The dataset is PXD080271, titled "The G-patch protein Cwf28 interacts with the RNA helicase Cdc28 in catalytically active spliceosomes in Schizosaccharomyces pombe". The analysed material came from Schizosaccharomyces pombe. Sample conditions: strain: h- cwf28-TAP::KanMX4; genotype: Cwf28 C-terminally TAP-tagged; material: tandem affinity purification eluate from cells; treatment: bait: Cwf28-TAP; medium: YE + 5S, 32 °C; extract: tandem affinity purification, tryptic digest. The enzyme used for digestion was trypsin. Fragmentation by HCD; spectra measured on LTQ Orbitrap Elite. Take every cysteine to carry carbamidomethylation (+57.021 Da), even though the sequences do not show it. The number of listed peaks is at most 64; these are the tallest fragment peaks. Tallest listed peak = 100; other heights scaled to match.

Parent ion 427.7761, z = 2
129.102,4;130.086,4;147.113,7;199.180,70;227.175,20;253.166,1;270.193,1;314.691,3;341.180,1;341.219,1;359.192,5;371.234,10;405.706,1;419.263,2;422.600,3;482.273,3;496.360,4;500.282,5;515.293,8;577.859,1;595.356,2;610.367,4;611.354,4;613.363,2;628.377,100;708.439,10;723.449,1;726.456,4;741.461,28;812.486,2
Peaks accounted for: 147.113 = y1+, 359.192 = y3+, 515.293 = y4+, 628.377 = y5+, 314.691 = y5++, 741.461 = y6+, 371.234 = y6++, 227.175 = b2+, 496.360 = b4+, 708.439 = b6+, 129.102 = y1-H2O+, 130.086 = y1-NH3+, 341.180 = y3-H2O+, 610.367 = y5-H2O+, 611.354 = y5-NH3+, 723.449 = y6-H2O+, 199.180 = a2+, 419.263 = parent-NH3++, 270.193 = internal LR, 482.273 = internal LRPD
Proposed sequence: LILRPDK
Posterior probability: 99%
Modified residues: none
Calculated monoisotopic mass: 853.5385 Da
Precursor error: -1.0 ppm
Share of listed intensity explained: 93%
Organism: Schizosaccharomyces pombe
Observed mass: 853.538 Da
Order not shown by the fragments: P5-D6